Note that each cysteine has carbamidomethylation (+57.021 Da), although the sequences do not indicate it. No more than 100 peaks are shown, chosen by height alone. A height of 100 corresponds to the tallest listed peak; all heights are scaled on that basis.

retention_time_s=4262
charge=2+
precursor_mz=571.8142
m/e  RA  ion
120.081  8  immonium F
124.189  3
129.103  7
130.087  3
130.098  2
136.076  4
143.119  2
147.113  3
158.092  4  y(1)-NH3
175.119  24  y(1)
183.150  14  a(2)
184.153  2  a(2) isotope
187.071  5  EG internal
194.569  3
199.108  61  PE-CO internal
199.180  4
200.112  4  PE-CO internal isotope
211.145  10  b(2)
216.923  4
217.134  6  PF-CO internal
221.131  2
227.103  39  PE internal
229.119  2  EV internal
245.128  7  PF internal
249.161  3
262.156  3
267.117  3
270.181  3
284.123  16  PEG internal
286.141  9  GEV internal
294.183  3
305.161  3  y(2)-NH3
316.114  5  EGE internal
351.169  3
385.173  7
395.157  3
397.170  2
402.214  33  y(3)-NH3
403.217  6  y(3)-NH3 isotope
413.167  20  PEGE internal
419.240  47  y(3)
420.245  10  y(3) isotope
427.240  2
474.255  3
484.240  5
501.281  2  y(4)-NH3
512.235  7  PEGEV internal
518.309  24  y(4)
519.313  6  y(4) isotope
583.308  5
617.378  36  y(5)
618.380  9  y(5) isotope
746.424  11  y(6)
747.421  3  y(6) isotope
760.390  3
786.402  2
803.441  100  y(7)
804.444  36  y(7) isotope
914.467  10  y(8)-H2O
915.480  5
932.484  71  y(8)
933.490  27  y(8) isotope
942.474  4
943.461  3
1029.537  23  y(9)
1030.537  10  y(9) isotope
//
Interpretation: IPEGEVVPFR
Est. probability: 0.99
Calculated monoisotopic mass: 1141.6132 Da
Matched intensity: 88%
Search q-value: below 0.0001
Species: Proteus mirabilis
Observed mass: 1141.614 Da
Stretches of unproven order: P8-F9

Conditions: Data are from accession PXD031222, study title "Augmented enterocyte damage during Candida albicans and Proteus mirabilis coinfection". The study covers Candida albicans and Proteus mirabilis HI4320. Sample conditions: strain: HI4320; medium: KBM cell culture medium; treatment: none (unconditioned medium); time: 5 h. Cleaved with trypsin. Mass spectrometer: Q Exactive HF.